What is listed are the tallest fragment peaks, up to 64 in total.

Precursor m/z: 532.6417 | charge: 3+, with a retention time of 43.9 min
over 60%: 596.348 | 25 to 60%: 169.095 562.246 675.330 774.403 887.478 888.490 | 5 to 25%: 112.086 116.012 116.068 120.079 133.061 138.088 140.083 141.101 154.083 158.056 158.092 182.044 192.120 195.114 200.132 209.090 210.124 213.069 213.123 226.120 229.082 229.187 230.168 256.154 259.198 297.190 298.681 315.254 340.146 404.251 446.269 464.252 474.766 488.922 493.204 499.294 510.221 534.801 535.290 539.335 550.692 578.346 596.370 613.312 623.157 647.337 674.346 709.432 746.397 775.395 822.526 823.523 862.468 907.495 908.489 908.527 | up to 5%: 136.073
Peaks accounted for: 596.348 y(6); 774.403 b(5); 675.330 b(4); 562.246 b(3); 169.095 PA internal; 887.478 b(6); 709.432 y(7); 226.120 PAG internal; 499.294 y(5); 141.101 PA-CO internal; 647.337 a(4); 230.168 whole tag; 158.092 y(1)-NH3; 822.526 y(8); 112.086 immonium R-NH3; 298.681 y(6)²⁺; 259.198 a(1)
Possible sequences:
1) [TMT6plex]-GC[Carbamidomethyl]DLVIIPAGVPR (confidence 0.99)
PTMs: a TMT 6/10/11-plex tag on the N-terminus and carbamidomethylation on C2
Elemental formula: C68[13C]4H123N18[15N]O19S
Matched intensity: 55%
Cleavages seen: 6 of 12

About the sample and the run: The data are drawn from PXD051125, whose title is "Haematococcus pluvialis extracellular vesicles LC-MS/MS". Protein cleavage by trypsin.